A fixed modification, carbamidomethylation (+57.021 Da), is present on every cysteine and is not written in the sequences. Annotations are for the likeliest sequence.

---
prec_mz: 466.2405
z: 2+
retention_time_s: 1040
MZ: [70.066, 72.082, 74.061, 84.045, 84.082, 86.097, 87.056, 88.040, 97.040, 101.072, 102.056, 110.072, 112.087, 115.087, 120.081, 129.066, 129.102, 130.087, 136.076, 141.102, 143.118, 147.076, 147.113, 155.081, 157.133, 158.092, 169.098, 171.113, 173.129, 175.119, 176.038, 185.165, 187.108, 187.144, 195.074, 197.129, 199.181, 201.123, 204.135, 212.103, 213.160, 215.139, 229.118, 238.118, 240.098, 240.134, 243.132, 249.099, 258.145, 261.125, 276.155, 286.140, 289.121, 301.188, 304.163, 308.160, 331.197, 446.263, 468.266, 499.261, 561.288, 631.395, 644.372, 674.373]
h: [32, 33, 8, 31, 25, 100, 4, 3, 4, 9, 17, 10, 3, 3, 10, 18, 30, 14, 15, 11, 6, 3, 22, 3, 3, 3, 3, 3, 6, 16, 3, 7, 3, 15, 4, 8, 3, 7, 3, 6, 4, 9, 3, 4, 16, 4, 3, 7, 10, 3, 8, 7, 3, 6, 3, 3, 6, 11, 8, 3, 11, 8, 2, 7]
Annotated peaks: 147.11 is y1 +K; 276.16 is y2 +E; 446.26 is y4 +GL; 561.29 is y5 +D; 674.37 is y6 +L; 129.10 is y1-H2O; 130.09 is y1-NH3; 258.15 is y2-H2O; 240.10 is b2-H2O; 102.06 is a1; 286.14 is internal-LDG; 84.05 is imm. E-H2O; 84.08 is imm. K-NH3; 86.10 is imm. L/I; 88.04 is imm. D; 101.07 is imm. Q
Match: EQLDGLEK, 99%
PTMs: none | Chemical formula: C39H66N10O16 | Calculated mass: 930.4658 Da | Error: +0.7 ppm | Explained intensity: 49% | Bond coverage: 5 of 7 | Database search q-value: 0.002 | Observed mass: 930.466 Da | Order taken from the database: E1-Q2, G5-L6

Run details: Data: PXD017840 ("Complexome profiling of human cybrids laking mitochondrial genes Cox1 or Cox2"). Species: Homo sapiens. Experimental condition: run type: fraction series; strain: 143B osteosarcoma-derived cybrid; genotype: lacking mitochondrial MT-CO1 (Cox1); extract: blue-native gel slice, in-gel tryptic digest; fraction: 31. The enzyme used for digestion was trypsin. Spectra from Q Exactive, fragmentation method HCD.